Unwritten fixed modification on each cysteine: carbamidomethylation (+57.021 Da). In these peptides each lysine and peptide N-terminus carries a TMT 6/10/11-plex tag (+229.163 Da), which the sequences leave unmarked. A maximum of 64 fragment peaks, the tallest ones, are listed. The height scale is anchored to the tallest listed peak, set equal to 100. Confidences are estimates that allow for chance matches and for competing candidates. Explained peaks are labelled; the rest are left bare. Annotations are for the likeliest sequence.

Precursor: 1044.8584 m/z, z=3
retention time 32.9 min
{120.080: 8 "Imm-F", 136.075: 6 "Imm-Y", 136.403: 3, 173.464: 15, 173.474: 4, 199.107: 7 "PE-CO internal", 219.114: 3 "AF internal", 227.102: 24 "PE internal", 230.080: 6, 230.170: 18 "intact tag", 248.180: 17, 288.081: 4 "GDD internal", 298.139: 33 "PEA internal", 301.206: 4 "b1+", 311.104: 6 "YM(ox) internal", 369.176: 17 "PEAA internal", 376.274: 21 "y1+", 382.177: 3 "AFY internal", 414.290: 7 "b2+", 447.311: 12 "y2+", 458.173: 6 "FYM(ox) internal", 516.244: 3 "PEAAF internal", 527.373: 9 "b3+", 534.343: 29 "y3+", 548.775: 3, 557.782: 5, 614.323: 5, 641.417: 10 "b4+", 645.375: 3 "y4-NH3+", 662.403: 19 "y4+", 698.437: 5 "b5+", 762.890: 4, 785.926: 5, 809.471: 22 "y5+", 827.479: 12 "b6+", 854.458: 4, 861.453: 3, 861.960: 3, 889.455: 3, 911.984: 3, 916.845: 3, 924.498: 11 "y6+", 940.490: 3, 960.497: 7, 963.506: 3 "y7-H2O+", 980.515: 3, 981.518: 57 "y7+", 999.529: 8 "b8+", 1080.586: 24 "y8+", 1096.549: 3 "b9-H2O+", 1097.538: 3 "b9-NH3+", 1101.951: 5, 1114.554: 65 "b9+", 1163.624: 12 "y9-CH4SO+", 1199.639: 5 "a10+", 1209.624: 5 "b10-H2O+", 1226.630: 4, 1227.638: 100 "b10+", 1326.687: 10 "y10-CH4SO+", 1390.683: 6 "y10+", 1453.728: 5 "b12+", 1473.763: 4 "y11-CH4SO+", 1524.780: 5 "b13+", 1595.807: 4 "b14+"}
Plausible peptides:
* AILNGEGDDLPEAAFYM(ox)VGDFQSAK 60%
* AILNGEGDDLPEAAFM(ox)YVGDFQSAK 40%

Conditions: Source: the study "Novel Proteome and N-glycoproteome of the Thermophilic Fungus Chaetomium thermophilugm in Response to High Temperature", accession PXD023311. Organism of origin: Thermochaetoides thermophila. Conditions of this sample: strain: CGMCC 3.17990; material: mycelium; medium: CCM medium; time: 3 days growth; temperature: 30, 50 and 55 °C mixed in one TMT set; fraction: 13. Proteolysis was carried out with trypsin. The mass spectrometer used was Q Exactive Plus, with HCD as the fragmentation method.